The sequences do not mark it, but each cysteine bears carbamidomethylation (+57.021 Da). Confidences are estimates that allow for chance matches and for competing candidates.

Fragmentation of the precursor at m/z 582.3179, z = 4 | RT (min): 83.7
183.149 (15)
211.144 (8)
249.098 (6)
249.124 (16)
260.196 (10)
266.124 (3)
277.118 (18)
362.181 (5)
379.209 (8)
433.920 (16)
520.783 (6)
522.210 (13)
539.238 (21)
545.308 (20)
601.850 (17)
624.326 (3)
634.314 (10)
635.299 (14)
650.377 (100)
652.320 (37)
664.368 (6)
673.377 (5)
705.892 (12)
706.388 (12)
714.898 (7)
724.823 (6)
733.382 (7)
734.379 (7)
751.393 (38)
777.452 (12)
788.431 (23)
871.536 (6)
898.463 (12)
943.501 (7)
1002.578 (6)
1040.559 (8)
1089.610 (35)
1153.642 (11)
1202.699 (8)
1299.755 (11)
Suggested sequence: QHLCLVFEPLSMNLREVLK (almost certain, 99%)
Formula: C104H172N28O28S2 | Monoisotopic mass: 2325.2337 Da | Error: +3.8 ppm | Share of listed intensity explained: 88% | Bond coverage: 12 of 18 | Source protein: Serine/threonine-protein kinase PRP4 homolog (PRP4K, Q13523) | Residues: 761-779 | Observed mass: 2325.242 Da | Residues the ladder does not order: Q1-H2, N13-V17, L18-K19
Peak identities:
183.149 (15) <internal PL-CO>
211.144 (8) <internal PL>
249.098 (6) <b2-NH3>
249.124 (16) <internal FE-CO>
260.196 (10) <y2>
266.124 (3) <b2>
277.118 (18) <internal FE>
362.181 (5) <b3-NH3>
379.209 (8) <b3>
433.920 (16) <y11^3+>
520.783 (6) <?>
522.210 (13) <b4-NH3>
539.238 (21) <b4>
545.308 (20) <y9^2+>
601.850 (17) <y10^2+>
624.326 (3) <a5>
634.314 (10) <b5-H2O>
635.299 (14) <b5-NH3>
650.377 (100) <y11^2+>
652.320 (37) <b5>
664.368 (6) <?>
673.377 (5) <?>
705.892 (12) <y12-H2O^2+>
706.388 (12) <y12-NH3^2+>
714.898 (7) <y12^2+>
724.823 (6) <?>
733.382 (7) <b6-H2O>
734.379 (7) <?>
751.393 (38) <b6>
777.452 (12) <?>
788.431 (23) <y13^2+>
871.536 (6) <y7>
898.463 (12) <b7>
943.501 (7) <?>
1002.578 (6) <y8>
1040.559 (8) <?>
1089.610 (35) <y9>
1153.642 (11) <?>
1202.699 (8) <y10>
1299.755 (11) <y11>

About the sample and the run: The sample comes from Homo sapiens. The sample: strain: U2OS; treatment: untreated; time: 0 h; extract: His10-SUMO-2 conjugate purification (denaturing). Enzymatic digestion was performed using trypsin. The experiment used HCD for fragmentation.